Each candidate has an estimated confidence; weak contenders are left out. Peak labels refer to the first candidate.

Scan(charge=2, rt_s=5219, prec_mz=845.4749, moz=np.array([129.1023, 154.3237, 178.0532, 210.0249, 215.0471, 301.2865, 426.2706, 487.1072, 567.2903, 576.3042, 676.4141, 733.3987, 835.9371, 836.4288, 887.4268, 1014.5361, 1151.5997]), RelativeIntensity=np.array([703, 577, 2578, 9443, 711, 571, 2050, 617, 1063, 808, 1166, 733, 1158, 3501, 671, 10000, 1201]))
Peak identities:
y10 1014.5361
y11 1151.5997
y11++ 576.3042
b4 426.2706
b6 676.4141
y11-H2O++ 567.2903
Peptide: LLQALHPTPAVGGYPR, 60%

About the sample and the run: Source organism: Pseudomonas aeruginosa PAO1. Sample details: strain: PAO1; material: cell lysate; medium: iron-starvation medium. The digestion used trypsin. Run on Q Exactive.